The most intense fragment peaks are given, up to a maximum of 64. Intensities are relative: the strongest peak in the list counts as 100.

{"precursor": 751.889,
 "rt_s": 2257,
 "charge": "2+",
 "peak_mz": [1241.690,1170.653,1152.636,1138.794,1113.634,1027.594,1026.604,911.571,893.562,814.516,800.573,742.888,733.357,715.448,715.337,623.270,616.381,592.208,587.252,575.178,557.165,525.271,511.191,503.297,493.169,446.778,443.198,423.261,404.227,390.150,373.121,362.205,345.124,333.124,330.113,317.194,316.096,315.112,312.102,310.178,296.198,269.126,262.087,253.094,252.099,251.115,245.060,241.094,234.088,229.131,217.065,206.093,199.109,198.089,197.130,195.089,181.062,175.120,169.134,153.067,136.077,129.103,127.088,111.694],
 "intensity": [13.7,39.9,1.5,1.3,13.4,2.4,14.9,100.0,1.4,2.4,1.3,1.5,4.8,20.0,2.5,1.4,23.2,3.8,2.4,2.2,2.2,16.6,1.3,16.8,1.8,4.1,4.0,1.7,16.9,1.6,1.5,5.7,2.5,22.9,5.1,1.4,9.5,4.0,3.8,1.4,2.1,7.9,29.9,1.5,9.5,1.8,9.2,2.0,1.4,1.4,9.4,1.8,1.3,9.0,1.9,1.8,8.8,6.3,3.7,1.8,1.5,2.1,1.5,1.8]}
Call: M[Oxidation]NAGSDPVVIVSAAR, probability 0.99
PTMs: oxidation on M1
Calculated mass: 1501.7559 Da
Share of listed intensity explained: 77%
Bond coverage: 12 of 14
Protein: Acetyl-CoA acetyltransferase, cytosolic (ACAT2, Q9BWD1)
Order not shown by the fragments: M1-N2
Interpreted peaks: 169.134 = int. PV-CO, 175.120 = y1, 197.130 = int. PV, 198.089 = b2-CH4SO, 229.131 = y2-NH3, 234.088 = a2, 245.060 = b2-NH3, 262.087 = b2, 269.126 = b3-CH4SO, 296.198 = int. PVV, 315.112 = b3-H2O, 316.096 = b3-NH3, 317.194 = y3, 333.124 = b3, 373.121 = b4-NH3, 390.150 = b4, 404.227 = y4, 503.297 = y5, 575.178 = b6-NH3, 592.208 = b6, 616.381 = y6, 715.448 = y7, 742.888 = precursor-H2O++, 814.516 = y8, 893.562 = y9-H2O, 911.571 = y9, 1026.604 = y10, 1113.634 = y11, 1152.636 = y12-H2O, 1170.653 = y12, 1241.690 = y13

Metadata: Origin (species): Homo sapiens. Digest: trypsin. Ion dissociation was performed by HCD.